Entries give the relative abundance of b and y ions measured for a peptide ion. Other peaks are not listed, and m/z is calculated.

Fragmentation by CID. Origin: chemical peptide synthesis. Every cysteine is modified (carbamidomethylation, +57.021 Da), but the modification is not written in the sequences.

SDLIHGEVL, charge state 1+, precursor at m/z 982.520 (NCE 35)
429.234 : 200 b4
554.293 : 2500 y5
566.293 : 2400 b5
623.315 : 900 b6
667.377 : 300 y6
752.357 : 5898 b7
780.461 : 1300 y7
851.426 : 9999 b8

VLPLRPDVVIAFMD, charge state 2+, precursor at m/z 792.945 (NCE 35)
265.085 : 1100 y2
310.213 : 100 b3
412.154 : 1500 y3
483.191 : 700 y4
495.311 : 500 b9²⁺
551.853 : 1100 b10²⁺
579.398 : 1700 b5
581.800 : 200 y10²⁺
587.371 : 4599 b11²⁺
596.275 : 1500 y5
638.342 : 700 y11²⁺
660.906 : 9999 b12²⁺
676.450 : 500 b6
686.868 : 8598 y12²⁺
695.343 : 1400 y6
726.426 : 7499 b13²⁺
743.410 : 1800 y13²⁺
890.546 : 1500 b8
909.439 : 300 y8
989.614 : 3100 b9
1006.491 : 1100 y9
1102.698 : 3100 b10
1162.593 : 300 y10
1173.735 : 3899 b11
1320.804 : 1400 b12
1372.729 : 500 y12

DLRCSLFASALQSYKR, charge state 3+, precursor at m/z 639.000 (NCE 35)
303.214 : 345 y2
341.188 : 345 y5²⁺
397.730 : 1723 y6²⁺
433.248 : 1723 y7²⁺
446.721 : 1034 b7²⁺
466.277 : 1723 y3
476.764 : 2759 y8²⁺
482.239 : 1379 b8²⁺
512.283 : 2068 y9²⁺
525.755 : 1034 b9²⁺
545.250 : 345 b4
553.309 : 7583 y4
561.274 : 1034 b10²⁺
585.817 : 690 y10²⁺
617.816 : 690 b11²⁺
681.368 : 9999 y5
725.361 : 345 b13²⁺
745.366 : 3792 b6
765.890 : 690 y13²⁺
794.452 : 6548 y6
865.489 : 2759 y7
870.941 : 690 b15²⁺
892.435 : 2759 b7
952.521 : 3447 y8
963.472 : 2413 b8
1023.558 : 1723 y9
1050.504 : 1034 b9
1121.541 : 2759 b10
1234.625 : 690 b11

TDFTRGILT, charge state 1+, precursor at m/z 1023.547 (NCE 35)
559.356 : 200 y5
621.299 : 800 b5
660.404 : 200 y6
678.321 : 200 b6
791.405 : 500 b7
807.472 : 9999 y7
904.489 : 2300 b8
922.499 : 900 y8

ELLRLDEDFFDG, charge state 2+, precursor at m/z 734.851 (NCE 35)
243.134 : 135 b2
338.135 : 1621 y3
485.203 : 676 y4
492.753 : 135 b8²⁺
512.319 : 810 b4
557.246 : 946 y9²⁺
566.288 : 2162 b9²⁺
600.230 : 1216 y5
613.788 : 1216 y10²⁺
625.403 : 1892 b5
639.822 : 6757 b10²⁺
670.330 : 2027 y11²⁺
697.335 : 9999 b11²⁺
740.430 : 540 b6
844.300 : 540 y7
869.473 : 1892 b7
957.384 : 405 y8
984.500 : 1487 b8
1113.485 : 2162 y9
1131.568 : 4189 b9
1226.569 : 405 y10
1278.636 : 1621 b10

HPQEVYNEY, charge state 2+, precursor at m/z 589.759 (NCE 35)
182.081 : 1800 y1
235.119 : 400 b2
246.614 : 300 b4²⁺
311.124 : 1000 y2
363.178 : 200 b3
425.167 : 2099 y3
434.701 : 600 b7²⁺
492.220 : 500 b4
499.222 : 9999 b8²⁺
687.298 : 200 y5
754.352 : 4099 b6
868.395 : 3000 b7
944.400 : 100 y7
997.437 : 8398 b8

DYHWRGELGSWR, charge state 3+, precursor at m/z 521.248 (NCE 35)
301.622 : 682 b4²⁺
379.672 : 682 b5²⁺
402.704 : 682 y7²⁺
416.156 : 2272 b3
448.230 : 455 y3
472.704 : 2272 b7²⁺
480.754 : 1819 y8²⁺
505.252 : 2272 y4
529.246 : 227 b8²⁺
573.794 : 9089 y9²⁺
618.336 : 1364 y5
642.323 : 9999 y10²⁺
804.400 : 682 y7

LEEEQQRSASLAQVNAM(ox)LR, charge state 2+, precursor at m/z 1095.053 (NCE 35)
372.177 : 357 b3
506.276 : 476 y4
579.773 : 357 b10²⁺
595.322 : 119 y11²⁺
620.318 : 595 y5
629.278 : 238 b5
636.315 : 119 b11²⁺
638.838 : 833 y12²⁺
716.888 : 714 y13²⁺
719.387 : 595 y6
735.863 : 238 b13²⁺
757.336 : 238 b6
780.917 : 119 y14²⁺
785.397 : 119 b14²⁺
842.418 : 357 b15²⁺
844.947 : 2024 y15²⁺
847.445 : 476 y7
877.937 : 3808 b16²⁺
909.468 : 5117 y16²⁺
913.437 : 1666 b7
918.483 : 952 y8
951.455 : 714 b17²⁺
973.989 : 9999 y17²⁺
1000.469 : 357 b8
1007.997 : 238 b18²⁺
1031.567 : 5478 y9
1038.511 : 476 y18²⁺
1071.506 : 1310 b9
1118.599 : 714 y10
1158.539 : 595 b10
1189.636 : 595 y11
1271.623 : 1548 b11
1276.668 : 1071 y12
1342.660 : 714 b12
1470.718 : 595 b13
1569.787 : 714 b14
1683.830 : 714 b15
1754.867 : 476 b16

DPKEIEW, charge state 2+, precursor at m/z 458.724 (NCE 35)
205.097 : 6293 y1
213.087 : 225 b2
235.616 : 2247 b4²⁺
334.140 : 449 y2
341.182 : 112 b3
352.684 : 112 y5²⁺
356.679 : 449 b6²⁺
401.211 : 1461 y6²⁺
447.224 : 1573 y3
470.225 : 225 b4
576.266 : 899 y4
583.309 : 1461 b5
704.361 : 337 y5
712.351 : 9999 b6